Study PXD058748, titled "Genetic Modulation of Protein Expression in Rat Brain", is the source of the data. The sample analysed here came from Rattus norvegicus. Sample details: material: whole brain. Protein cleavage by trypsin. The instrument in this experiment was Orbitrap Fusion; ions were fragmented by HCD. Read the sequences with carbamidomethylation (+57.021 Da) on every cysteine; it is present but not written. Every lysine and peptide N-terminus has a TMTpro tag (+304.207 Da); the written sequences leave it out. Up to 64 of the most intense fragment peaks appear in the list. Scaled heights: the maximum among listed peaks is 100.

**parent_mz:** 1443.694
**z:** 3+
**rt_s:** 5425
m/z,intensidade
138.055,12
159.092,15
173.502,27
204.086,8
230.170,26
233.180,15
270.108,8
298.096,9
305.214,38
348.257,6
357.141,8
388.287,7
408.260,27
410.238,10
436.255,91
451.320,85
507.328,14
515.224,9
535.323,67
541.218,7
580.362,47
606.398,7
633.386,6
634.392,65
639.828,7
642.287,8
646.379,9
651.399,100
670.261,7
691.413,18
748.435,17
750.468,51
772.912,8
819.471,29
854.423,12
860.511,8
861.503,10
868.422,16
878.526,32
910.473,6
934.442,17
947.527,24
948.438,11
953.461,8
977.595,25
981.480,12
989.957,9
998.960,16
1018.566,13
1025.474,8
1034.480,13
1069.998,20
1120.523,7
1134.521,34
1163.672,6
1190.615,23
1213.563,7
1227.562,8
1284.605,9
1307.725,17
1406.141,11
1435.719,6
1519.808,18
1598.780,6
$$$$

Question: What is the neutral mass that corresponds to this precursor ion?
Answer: M = (m/z − 1.00728) × 3 = 4328.060 Da.

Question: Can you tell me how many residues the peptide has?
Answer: Residue count: 35.

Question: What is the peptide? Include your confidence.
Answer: MVVGGAQAGDSGTYHCTAAEWIQDPDGSWVQVAEK, near certain, 99%

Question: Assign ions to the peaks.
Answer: y1 = 451.320, y2 = 580.362, y3 = 651.399, y4 = 750.468, y5 = 878.526, y6 = 977.595, y7 = 1163.672, y9 = 1307.725, y11 = 1519.808, b1 = 436.255, b2 = 535.323, b3 = 634.392, b4 = 691.413, b5 = 748.435, b6 = 819.471, b7 = 947.527, b8 = 1018.566, b10 = 1190.615, b13 = 1435.719, b14 = 1598.780, b15++ = 868.422, b16++ = 948.438, b17++ = 998.960, b18++ = 1034.480, b19++ = 1069.998, b20++ = 1134.521, b21++ = 1227.562, y3-H2O = 633.386, y5-H2O = 860.511, y5-NH3 = 861.503, b17-H2O++ = 989.957, b18-H2O++ = 1025.474, a1 = 408.260, a2 = 507.328, a3 = 606.398, internal PDG = 270.108, internal HC = 298.096, internal PDGS = 357.141, internal PDGSWV = 642.287, imm(W) = 159.092, whole tag = 305.214

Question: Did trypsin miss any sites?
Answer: None were missed.